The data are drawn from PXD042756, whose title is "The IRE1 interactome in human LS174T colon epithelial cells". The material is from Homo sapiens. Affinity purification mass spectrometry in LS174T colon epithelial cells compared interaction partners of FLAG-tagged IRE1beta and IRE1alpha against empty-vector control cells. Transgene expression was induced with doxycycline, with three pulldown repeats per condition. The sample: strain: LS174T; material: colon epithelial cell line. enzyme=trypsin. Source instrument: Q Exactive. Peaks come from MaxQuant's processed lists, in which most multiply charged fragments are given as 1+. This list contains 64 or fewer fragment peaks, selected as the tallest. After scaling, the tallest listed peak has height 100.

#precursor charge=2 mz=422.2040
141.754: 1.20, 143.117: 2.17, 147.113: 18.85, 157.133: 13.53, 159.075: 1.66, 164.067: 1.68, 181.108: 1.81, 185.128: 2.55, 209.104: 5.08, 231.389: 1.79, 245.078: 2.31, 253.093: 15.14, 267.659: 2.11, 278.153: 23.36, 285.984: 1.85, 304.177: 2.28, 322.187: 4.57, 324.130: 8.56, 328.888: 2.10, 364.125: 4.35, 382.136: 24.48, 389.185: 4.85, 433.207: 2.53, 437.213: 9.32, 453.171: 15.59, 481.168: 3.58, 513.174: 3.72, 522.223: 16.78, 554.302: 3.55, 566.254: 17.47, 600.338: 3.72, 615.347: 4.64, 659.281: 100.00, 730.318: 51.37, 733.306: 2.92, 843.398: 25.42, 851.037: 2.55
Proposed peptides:
  LAHDEMK	0.99
Modifications: none
Molecular formula: C35H58N10O12S
Calculated mass: 842.3956 Da
Matched intensity: 91%
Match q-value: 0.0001
Termini: one end was not made by the enzyme
Residues the ladder does not order: none
Assigned peaks:
y1	147.11
a2	157.13
int AH-CO	181.11
b2	185.13
int AH	209.10
int DE	245.08
int HD	253.09
y2	278.15
b3-H2O	304.18
b3	322.19
int AHD	324.13
int HDE-H2O	364.13
int HDE	382.14
y3-H2O	389.19
b4	437.21
int AHDE	453.17
int HDEM	513.17
y4	522.22
b5	566.25
y5	659.28
y6	730.32
p	843.40